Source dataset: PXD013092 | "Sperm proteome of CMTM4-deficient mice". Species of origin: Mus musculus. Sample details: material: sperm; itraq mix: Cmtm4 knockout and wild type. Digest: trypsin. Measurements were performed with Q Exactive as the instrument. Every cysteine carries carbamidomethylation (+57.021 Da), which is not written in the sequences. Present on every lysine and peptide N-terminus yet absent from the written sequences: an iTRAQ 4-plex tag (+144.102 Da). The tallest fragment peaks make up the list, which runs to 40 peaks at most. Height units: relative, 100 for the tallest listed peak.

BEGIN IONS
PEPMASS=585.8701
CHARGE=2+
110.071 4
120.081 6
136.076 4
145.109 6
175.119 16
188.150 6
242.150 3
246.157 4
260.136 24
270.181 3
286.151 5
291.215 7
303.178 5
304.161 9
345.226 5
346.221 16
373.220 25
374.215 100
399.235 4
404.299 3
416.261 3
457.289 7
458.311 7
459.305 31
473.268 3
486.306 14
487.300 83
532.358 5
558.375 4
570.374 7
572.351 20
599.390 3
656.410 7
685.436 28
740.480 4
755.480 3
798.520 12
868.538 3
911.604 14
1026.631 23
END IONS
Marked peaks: 175.119 y1+, 303.178 y2+, 416.261 y3+, 572.351 y5+, 685.436 y6+, 798.520 y7+, 911.604 y8+, 260.136 b1+, 373.220 b2+, 486.306 b3+, 599.390 b4+, 656.410 b5+, 755.480 b6+, 286.151 y2-NH3+, 399.235 y3-NH3+, 345.226 a2+, 458.311 a3+, 270.181 internal LGV, 145.109 cleaved tag
Ranking:
- DLILGVLQR (confidence 99%)
Modified residues: only the fixed ones
Backbone bonds with an ion: 8 of 8
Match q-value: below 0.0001
Protein match: Synaptotagmin-like protein 4 (Sytl4, Q9R0Q1)
Measured neutral mass: 1169.726 Da
Order taken from the database: none